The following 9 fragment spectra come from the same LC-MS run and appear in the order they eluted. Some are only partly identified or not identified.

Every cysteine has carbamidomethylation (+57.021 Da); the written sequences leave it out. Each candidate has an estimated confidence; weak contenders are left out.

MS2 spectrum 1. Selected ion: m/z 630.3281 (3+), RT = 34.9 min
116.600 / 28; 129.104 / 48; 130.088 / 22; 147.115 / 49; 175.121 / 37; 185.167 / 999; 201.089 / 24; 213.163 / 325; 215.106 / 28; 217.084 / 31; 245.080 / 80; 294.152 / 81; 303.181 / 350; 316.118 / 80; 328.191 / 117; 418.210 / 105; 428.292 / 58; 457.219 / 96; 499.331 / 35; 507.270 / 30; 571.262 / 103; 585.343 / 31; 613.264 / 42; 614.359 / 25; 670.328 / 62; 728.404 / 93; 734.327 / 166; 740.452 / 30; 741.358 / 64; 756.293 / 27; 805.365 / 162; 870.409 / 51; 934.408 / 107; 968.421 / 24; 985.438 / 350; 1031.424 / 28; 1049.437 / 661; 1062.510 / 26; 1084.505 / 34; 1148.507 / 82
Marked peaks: 147.115 is y1 +K; 428.292 is y4 +PAL; 499.331 is y5 +A; 614.359 is y6 +D; 728.404 is y7 +N; 585.343 is b6; 1062.510 is b11; 129.104 is y1-H2O; 130.088 is y1-NH3
Ranking:
- KGNITAM(+15.99)TGDGVNDAPALK 0.90
Error: +14.0 ppm; Matched intensity: 8%; Bonds covered: 7 of 18
Further peaks fit a co-eluting peptide: LVDEAYNYM(+15.99)K/2 at m/z 631.30, with 213.163 is b2; 294.152 is y2; 328.191 is b3; 457.219 is y3; 571.262 is y4; 734.327 is y5; 805.365 is y6; 934.408 is y7; 1049.437 is y8; 1148.507 is y9

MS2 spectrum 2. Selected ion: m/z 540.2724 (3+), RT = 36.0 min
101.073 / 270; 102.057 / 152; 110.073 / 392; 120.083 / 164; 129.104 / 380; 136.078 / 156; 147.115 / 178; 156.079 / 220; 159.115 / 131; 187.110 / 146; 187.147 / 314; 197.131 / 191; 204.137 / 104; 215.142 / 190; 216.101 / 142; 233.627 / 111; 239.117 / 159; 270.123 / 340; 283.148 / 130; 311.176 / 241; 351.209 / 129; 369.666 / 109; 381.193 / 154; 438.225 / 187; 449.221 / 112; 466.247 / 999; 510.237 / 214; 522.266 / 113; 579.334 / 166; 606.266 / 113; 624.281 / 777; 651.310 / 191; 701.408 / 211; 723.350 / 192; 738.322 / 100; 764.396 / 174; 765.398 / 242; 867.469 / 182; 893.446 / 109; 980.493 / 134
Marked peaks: 156.079 is y1 +H; 270.123 is y2 +N; 466.247 is y4 +PV; 233.627 is y4^2+; 579.334 is y5 +I; 239.117 is b2 +HT; 381.193 is b4 +AA; 510.237 is b5 +E; 624.281 is b6 +N; 723.350 is b7 +V; 449.221 is y4-NH3; 606.266 is b6-H2O; 159.115 is int. VS-CO; 187.110 is int. VS; 197.131 is int. PV; 311.176 is int. PVN; 102.057 is E immonium; 110.073 is H immonium
Ranking:
- HTAAENVSTEIPVNH 0.99
Error: +12.8 ppm; Matched intensity: 55%; Bonds covered: 9 of 14; Protein: Transcriptional repressor (CKN69_02030, A0A2R7ZYY6)

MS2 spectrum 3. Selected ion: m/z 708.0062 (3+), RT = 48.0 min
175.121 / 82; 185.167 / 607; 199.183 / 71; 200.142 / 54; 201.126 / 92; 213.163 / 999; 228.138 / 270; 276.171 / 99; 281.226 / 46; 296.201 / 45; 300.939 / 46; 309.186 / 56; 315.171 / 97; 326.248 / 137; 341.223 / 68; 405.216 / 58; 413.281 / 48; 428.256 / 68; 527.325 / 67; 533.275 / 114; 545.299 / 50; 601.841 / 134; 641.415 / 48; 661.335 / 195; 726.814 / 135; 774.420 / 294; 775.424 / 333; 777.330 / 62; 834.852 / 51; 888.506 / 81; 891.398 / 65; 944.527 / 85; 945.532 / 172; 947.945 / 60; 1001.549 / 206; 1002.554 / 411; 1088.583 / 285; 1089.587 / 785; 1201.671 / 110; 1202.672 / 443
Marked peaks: 175.121 is y1 +R; 726.814 is y12^2+; 834.852 is y14^2+ +DT; 891.398 is y15^2+ +L; 947.945 is y16^2+ +I; 228.138 is b2 +IN; 341.223 is b3 +I; 200.142 is a2
Ranking:
- INILDTPGHEDFSEDTYR 0.90
Error: +14.9 ppm; Matched intensity: 11%; Bonds covered: 5 of 17
Further peaks fit a co-eluting peptide: VLLSGGIIQQETR/2 at m/z 707.42, with 213.163 is b2; 276.171 is y2; 326.248 is b3; 405.216 is y3; 413.281 is b4; 527.325 is b6; 533.275 is y4; 661.335 is y5; 774.420 is y6; 944.527 is y8; 1001.549 is y9; 1088.583 is y10; 1201.671 is y11

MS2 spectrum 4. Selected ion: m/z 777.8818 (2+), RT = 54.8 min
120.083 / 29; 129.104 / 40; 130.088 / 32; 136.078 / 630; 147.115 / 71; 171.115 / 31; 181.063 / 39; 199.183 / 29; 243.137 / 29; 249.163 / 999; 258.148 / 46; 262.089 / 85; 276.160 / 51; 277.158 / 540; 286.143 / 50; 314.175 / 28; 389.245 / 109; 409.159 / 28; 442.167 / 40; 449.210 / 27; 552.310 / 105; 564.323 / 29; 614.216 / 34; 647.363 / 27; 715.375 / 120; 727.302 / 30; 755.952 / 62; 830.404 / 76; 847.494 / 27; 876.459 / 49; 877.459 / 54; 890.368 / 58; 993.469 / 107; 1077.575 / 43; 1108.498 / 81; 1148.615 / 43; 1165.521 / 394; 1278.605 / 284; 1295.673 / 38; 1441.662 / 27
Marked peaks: 147.115 is y1 +K; 276.160 is y2 +E; 389.245 is y3 +L; 552.310 is y4 +Y; 715.375 is y5 +Y; 830.404 is y6 +D; 993.469 is y7 +Y; 1108.498 is y8 +D; 1165.521 is y9 +G; 1278.605 is y10 +L; 1441.662 is y11 +Y; 277.158 is b2 +LY; 129.104 is y1-H2O; 130.088 is y1-NH3; 258.148 is y2-H2O; 249.163 is a2; 171.115 is int. LG; 243.137 is int. LE; 286.143 is int. LGD; 442.167 is int. YDY; 449.210 is int. YLGD; 136.078 is Y immonium
Ranking:
- LYLGDYDYYLEK 0.99
Error: +12.9 ppm; Matched intensity: 84%; Bonds covered: 11 of 11

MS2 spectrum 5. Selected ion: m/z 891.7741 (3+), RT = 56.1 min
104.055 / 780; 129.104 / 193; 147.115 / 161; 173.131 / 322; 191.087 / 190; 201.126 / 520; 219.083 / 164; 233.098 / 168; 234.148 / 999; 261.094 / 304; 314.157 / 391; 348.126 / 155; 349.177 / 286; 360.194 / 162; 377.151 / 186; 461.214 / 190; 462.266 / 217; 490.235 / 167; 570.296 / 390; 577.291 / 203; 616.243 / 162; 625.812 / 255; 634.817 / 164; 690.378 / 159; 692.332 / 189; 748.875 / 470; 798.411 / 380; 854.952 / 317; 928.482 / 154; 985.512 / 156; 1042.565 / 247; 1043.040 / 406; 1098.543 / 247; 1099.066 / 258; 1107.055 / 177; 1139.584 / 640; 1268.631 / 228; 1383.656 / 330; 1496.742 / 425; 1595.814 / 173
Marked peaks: 147.115 is y1 +K; 234.148 is y2 +S; 349.177 is y3 +D; 462.266 is y4 +I; 577.291 is y5 +D; 690.378 is y6 +L; 1139.584 is y10; 570.296 is y10^2+; 1268.631 is y11 +E; 634.817 is y11^2+; 1383.656 is y12 +D; 692.332 is y12^2+; 1496.742 is y13 +L; 748.875 is y13^2+; 1595.814 is y14 +V; 798.411 is y14^2+; 854.952 is y15^2+ +L; 928.482 is y16^2+ +F; 985.512 is y17^2+ +N; 1107.055 is y19^2+ +QD; 201.126 is b2 +LS; 461.214 is b4 +ME; 129.104 is y1-H2O; 625.812 is y11-H2O^2+; 1098.543 is y19-NH3^2+; 314.157 is b3-H2O; 173.131 is a2; 191.087 is int. SM-CO; 219.083 is int. SM; 233.098 is int. ME-CO; 261.094 is int. ME; 348.126 is int. SME; 377.151 is int. DNF; 490.235 is int. DNFL; 104.055 is M immonium
Ranking:
- LSMEQDNFLVLDEPTNHLDIDSK 0.99
Error: +13.6 ppm; Matched intensity: 89%; Bonds covered: 16 of 22

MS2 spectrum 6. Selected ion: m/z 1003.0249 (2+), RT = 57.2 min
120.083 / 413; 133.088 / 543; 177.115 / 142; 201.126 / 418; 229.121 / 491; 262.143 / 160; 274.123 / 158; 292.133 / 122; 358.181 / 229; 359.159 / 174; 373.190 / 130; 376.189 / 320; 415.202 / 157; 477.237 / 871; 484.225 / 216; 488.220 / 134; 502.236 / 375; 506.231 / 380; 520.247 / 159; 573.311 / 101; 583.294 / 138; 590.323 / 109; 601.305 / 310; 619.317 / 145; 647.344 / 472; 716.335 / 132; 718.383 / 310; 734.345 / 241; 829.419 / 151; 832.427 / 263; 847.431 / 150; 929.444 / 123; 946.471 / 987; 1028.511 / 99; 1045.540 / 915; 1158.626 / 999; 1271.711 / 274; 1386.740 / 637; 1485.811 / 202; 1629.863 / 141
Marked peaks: 262.143 is y2 +DK; 477.237 is y4 +TN; 590.323 is y5 +I; 647.344 is y6 +G; 718.383 is y7 +A; 832.427 is y8 +N; 946.471 is y9 +N; 1045.540 is y10 +V; 1158.626 is y11 +L; 1271.711 is y12 +I; 1386.740 is y13 +D; 1485.811 is y14 +V; 229.121 is b2 +EV; 376.189 is b3 +F; 520.247 is b5 +GS; 619.317 is b6 +V; 734.345 is b7 +D; 847.431 is b8 +I; 1629.863 is b16; 359.159 is y3-NH3; 929.444 is y9-NH3; 1028.511 is y10-NH3; 358.181 is b3-H2O; 415.202 is b4-H2O; 502.236 is b5-H2O; 601.305 is b6-H2O; 716.335 is b7-H2O; 829.419 is b8-H2O; 201.126 is a2; 274.123 is int. FGS-H2O; 292.133 is int. FGS; 120.083 is F immonium
Ranking:
- EVFGSVDILVNNAGITNDK 0.99
Error: +9.4 ppm; Matched intensity: 86%; Bonds covered: 15 of 18; Protein: 3-oxoacyl-[acyl-carrier-protein] reductase (fabG, A0AAW8RB06)

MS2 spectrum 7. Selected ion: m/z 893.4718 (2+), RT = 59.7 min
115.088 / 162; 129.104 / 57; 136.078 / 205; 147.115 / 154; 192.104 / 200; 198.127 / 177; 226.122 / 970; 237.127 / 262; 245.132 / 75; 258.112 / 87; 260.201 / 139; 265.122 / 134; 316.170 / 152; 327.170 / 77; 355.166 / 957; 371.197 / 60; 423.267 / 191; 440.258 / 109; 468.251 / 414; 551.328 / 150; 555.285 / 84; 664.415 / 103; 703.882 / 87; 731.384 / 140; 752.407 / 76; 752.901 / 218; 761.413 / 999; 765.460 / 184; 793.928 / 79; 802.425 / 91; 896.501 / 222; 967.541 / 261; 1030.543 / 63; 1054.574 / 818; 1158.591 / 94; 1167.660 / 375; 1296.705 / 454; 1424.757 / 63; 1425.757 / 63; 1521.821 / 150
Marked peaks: 147.115 is y1 +K; 260.201 is y2 +L; 423.267 is y3 +Y; 551.328 is y4 +Q; 664.415 is y5 +L; 765.460 is y6 +T; 896.501 is y7 +M; 967.541 is y8 +A; 1054.574 is y9 +S; 1167.660 is y10 +I; 1296.705 is y11 +E; 1424.757 is y12 +Q; 1521.821 is y13 +P; 761.413 is y13^2+; 265.122 is b2 +YT; 129.104 is y1-H2O; 703.882 is y12-H2O^2+; 752.407 is y13-H2O^2+; 752.901 is y13-NH3^2+; 237.127 is a2; 198.127 is int. PQ-CO; 226.122 is int. PQ; 258.112 is int. QE; 327.170 is int. TPQ; 355.166 is int. PQE; 371.197 is int. QEI; 468.251 is int. PQEI; 555.285 is int. PQEIS; 136.078 is Y immonium; 1425.757 is y12 isotope
Ranking:
- YTPQEISAMTLQYLK 0.99
Error: +15.2 ppm; Matched intensity: 88%; Bonds covered: 13 of 14; Protein: Chaperone protein DnaK (dnaK, A0AAW8R8X6)
Further peaks fit a co-eluting peptide: SLPFAIQEVAPEMVAGK/2 at m/z 893.98, with 731.384 is y7; 802.425 is y8; 1030.543 is y10; 1158.591 is y11

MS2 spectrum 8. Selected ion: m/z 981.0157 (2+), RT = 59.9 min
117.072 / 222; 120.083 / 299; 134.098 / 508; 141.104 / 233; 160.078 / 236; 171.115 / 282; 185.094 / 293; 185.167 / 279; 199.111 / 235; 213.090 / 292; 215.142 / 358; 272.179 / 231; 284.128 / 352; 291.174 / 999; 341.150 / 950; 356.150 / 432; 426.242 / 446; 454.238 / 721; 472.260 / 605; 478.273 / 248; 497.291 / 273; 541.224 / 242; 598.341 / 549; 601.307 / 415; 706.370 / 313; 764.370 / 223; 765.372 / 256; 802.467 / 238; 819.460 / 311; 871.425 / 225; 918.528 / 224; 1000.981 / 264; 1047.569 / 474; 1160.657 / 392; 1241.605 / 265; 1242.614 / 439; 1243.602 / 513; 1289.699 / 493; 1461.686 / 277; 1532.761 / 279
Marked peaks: 706.370 is y6; 819.460 is y7 +L; 918.528 is y8 +V; 1047.569 is y9 +E; 1160.657 is y10 +I; 1289.699 is y11 +E; 215.142 is a2
Ranking:
- EIDNSLEIEVLSETELK 0.90
Error: +14.3 ppm; Matched intensity: 17%; Bonds covered: 6 of 16

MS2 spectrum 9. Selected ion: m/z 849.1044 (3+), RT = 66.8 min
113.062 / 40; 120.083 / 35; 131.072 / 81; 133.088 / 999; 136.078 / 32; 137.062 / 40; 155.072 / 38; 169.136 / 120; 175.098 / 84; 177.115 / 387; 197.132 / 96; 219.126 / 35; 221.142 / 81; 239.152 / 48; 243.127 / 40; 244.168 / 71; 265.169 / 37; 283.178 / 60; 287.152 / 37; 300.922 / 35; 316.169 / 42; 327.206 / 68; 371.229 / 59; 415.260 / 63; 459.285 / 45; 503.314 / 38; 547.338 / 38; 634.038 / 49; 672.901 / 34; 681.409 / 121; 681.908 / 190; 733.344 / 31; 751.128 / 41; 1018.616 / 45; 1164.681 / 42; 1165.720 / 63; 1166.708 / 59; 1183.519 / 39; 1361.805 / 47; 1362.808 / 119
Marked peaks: 244.168 is y2 +PK; 733.344 is b6; 1183.519 is b10; 120.083 is F immonium; 136.078 is Y immonium
Ranking:
- HLFYGDYEGTPGTLLTFFEIPK 0.60
- something unlisted 0.40

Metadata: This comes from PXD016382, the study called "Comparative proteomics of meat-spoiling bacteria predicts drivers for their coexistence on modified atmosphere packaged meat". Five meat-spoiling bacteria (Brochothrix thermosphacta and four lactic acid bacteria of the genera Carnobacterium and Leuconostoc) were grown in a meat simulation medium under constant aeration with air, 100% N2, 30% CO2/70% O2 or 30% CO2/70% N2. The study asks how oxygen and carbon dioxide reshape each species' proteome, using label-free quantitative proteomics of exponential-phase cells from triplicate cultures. Recorded for this sample: material: bacterial cells; medium: meat simulation medium; time: exponential growth phase. Protease: trypsin. Which instrument and fragmentation? Q Exactive HF-X and HCD.